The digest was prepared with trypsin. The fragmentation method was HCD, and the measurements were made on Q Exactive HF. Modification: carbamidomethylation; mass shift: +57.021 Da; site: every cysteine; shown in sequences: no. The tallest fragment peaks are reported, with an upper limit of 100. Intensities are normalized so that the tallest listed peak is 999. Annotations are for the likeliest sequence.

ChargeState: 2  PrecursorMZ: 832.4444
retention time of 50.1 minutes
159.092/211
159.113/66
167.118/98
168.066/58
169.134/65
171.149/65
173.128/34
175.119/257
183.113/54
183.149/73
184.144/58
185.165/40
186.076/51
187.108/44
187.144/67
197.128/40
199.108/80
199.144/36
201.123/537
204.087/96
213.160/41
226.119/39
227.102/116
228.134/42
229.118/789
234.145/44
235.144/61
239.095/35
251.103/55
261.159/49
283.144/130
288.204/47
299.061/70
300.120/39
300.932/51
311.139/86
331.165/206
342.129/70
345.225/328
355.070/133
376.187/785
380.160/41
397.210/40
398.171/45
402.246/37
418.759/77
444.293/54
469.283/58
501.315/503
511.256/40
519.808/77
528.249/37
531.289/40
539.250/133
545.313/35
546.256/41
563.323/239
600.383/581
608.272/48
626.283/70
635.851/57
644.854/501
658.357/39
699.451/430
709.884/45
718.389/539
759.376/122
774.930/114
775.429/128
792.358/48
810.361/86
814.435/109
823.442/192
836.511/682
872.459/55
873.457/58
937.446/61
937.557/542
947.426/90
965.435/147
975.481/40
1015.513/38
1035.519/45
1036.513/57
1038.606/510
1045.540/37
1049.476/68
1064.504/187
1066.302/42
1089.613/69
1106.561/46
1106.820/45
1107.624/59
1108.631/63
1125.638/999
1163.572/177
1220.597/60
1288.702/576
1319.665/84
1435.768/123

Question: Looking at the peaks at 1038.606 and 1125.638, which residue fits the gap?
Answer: The spacing comes out at 87.032. That corresponds to serine (S), residue mass 87.032.

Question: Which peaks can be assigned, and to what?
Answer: {"y1": 175.119, "y2": 288.204, "y3": 345.225, "y4": 444.293, "y5": 501.315, "y6": 600.383, "y7": 699.451, "y8": 836.511, "y8²⁺": 418.759, "y9": 937.557, "y9²⁺": 469.283, "y10": 1038.606, "y10²⁺": 519.808, "y11": 1125.638, "y11²⁺": 563.323, "y12": 1288.702, "y12²⁺": 644.854, "y13": 1435.768, "y13²⁺": 718.389, "y14²⁺": 774.930, "b2": 229.118, "b3": 376.187, "b4": 539.250, "b5": 626.283, "b8": 965.435, "b9": 1064.504, "b10": 1163.572, "b11": 1220.597, "b12": 1319.665, "y11-H2O": 1107.624, "y12-H2O²⁺": 635.851, "b5-H2O": 608.272, "b7-H2O": 810.361, "b8-H2O": 947.426, "a2": 201.123, "a4": 511.256, "a8": 937.446, "a9": 1036.513, "p-H2O²⁺": 823.442, "internal-VV-CO": 171.149, "internal-VV": 199.144, "internal-YS": 251.103, "internal-LF": 261.159, "internal-FY-CO": 283.144, "internal-FY": 311.139, "internal-FYS-H2O": 380.160, "internal-FYS": 398.171, "y14²⁺ M+1": 775.429, "y11-H2O M+1": 1108.631}

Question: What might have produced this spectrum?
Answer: DLFYSTTHVVGVGIR (99%)

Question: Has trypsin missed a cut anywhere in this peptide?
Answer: No.